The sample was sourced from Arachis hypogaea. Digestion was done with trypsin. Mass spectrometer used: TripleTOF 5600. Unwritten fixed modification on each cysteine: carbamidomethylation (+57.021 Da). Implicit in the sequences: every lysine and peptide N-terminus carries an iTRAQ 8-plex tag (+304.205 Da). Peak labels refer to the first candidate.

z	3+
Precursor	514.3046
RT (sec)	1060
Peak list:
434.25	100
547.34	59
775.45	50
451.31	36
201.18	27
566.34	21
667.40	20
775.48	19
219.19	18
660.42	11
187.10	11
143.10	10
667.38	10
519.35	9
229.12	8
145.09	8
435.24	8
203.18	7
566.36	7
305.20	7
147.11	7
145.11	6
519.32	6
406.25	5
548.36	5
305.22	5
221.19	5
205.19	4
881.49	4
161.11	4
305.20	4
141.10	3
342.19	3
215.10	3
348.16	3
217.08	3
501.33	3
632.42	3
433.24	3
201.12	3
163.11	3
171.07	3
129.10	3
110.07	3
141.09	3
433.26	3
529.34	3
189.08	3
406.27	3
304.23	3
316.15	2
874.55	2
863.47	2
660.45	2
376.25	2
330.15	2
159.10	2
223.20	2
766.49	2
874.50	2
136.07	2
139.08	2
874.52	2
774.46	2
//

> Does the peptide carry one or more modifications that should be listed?
Modifications to report: none.

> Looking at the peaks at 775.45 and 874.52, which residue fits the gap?
A gap of 99.07 fits valine (V), residue mass 99.07.

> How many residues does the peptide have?
8 residues.

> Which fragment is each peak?
y1+ +K = 451.31 | y2+ +D = 566.34 | y3+ +T = 667.40 | y5+ +DV = 881.49 | b1+ +E = 434.25 | b2+ +I = 547.34 | b3+ +I = 660.42 | b4+ +D = 775.45 | b5+ +V = 874.52 | y5-H2O+ = 863.47 | b2-H2O+ = 529.34 | a1+ = 406.25 | a2+ = 519.35 | a3+ = 632.42 | TD internal = 217.08 | ID internal = 229.12 | DVT internal = 316.15

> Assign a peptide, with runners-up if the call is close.
  EIIDVTDK: high

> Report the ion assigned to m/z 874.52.
The m/z 874.52 peak is b5+, meaning the first 5 residues (EIIDV), charge 1+.

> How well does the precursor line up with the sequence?
The m/z should be 514.3063 in theory, so the error is -3.2 ppm.

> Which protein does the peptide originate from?
Eukaryotic translation initiation factor isoform 4E (eIF(iso)4E, A0A445AGS0), residues 176 to 183; it is shared, with other genes numbering 1.

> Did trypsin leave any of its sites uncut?
No missed cleavages.